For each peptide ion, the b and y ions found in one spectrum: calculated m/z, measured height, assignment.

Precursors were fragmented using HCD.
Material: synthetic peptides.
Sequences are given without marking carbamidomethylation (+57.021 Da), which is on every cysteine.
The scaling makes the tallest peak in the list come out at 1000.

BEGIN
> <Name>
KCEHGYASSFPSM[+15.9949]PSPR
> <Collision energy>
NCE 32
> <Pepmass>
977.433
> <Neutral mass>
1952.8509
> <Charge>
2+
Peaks
555.234;1000 = b4
787.377;615 = y7
775.319;592 = b6
456.257;525 = y4
1399.631;496 = y13
846.356;431 = b7
1108.509;403 = y10
1167.489;399 = b10
1179.546;393 = y11
768.849;308 = y14++
913.385;281 = y16++
612.256;275 = b5
418.175;258 = b3
1021.477;255 = y9
934.445;216 = y8
272.172;205 = y2
289.133;184 = b2
1342.610;183 = y12
933.388;169 = b8
1020.420;153 = b9
1536.690;135 = y14
584.248;117 = b10++
833.370;100 = y15++
175.119;93 = y1
690.324;72 = y6
1665.733;64 = y15
603.292;58 = y5
1498.609;34 = b13
END

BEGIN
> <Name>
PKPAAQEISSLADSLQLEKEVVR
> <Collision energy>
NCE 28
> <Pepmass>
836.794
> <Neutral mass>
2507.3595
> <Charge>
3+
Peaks
837.457;1000 = y15++
1142.113;489 = y21++
226.155;234 = b2
1058.068;56 = y19++
958.520;43 = y17++
1022.550;42 = y18++
893.999;37 = y16++
872.520;33 = y7
1093.587;30 = y20++
759.436;28 = y6
1000.579;27 = y8
175.119;23 = y1
630.393;22 = y5
600.851;19 = y10++
1200.695;18 = y10
793.941;16 = y14++
658.364;15 = y11++
502.298;15 = y4
1315.722;14 = y11
1386.759;14 = y12
835.467;14 = b8
465.282;12 = b5
722.383;11 = b7
654.843;11 = b13++
274.187;10 = y2
750.425;9 = y13++
373.256;9 = y3
818.931;8 = b16++
1673.907;8 = y15
693.883;7 = y12++
436.764;7 = y7++
593.341;6 = b6
394.245;6 = b4
END

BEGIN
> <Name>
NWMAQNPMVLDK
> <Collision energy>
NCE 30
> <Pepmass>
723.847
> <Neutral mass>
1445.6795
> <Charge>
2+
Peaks
301.130;1000 = b2
1146.565;989 = y10
1015.524;959 = y9
702.385;594 = y6
432.170;474 = b3
375.224;384 = y3
816.428;347 = y7
944.487;312 = y8
262.140;119 = y2
147.113;104 = y1
END

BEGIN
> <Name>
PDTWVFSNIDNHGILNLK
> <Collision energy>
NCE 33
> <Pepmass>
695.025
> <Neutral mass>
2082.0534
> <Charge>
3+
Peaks
213.087;1000 = b2
314.135;919 = b3
742.896;739 = y13++
657.429;430 = y6
669.362;406 = y12++
792.431;398 = y14++
1023.558;370 = y9
147.113;309 = y1
500.214;267 = b4
487.324;258 = y4
260.197;245 = y2
908.531;219 = y8
374.240;198 = y3
599.282;190 = b5
794.488;184 = y7
1337.717;147 = y12
1484.786;139 = y13
885.470;132 = y15++
454.769;105 = y8++
935.994;99 = y16++
1136.642;90 = y10
600.408;88 = y5
625.846;87 = y11++
1250.685;85 = y11
568.825;76 = y10++
397.748;50 = y7++
512.283;43 = y9++
746.351;40 = b6
244.166;24 = y4++
END

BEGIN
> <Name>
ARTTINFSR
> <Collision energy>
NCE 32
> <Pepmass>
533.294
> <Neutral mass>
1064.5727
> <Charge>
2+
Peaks
838.442;1000 = y7
175.119;887 = y1
657.368;429 = b6
737.394;374 = y6
891.468;337 = b8
523.262;316 = y4
636.346;270 = y5
804.436;263 = b7
228.146;259 = b2
543.325;180 = b5
262.151;127 = y2
329.188;91 = b6++
329.193;91 = b3
409.219;91 = y3
497.775;84 = y8++
END

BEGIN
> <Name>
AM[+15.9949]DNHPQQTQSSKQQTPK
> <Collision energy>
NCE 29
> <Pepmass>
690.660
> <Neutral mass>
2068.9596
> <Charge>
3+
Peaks
743.386;1000 = y13++
244.166;884 = y2
903.489;703 = y8
926.451;537 = y16++
585.209;433 = b5
811.916;308 = y14++
913.908;277 = b16++
816.457;263 = y7
469.693;247 = b8++
1031.548;218 = y9
868.937;210 = y15++
219.080;200 = b2
566.801;184 = y10++
729.425;180 = y6
345.213;173 = y3
601.330;167 = y5
1167.485;156 = b10
END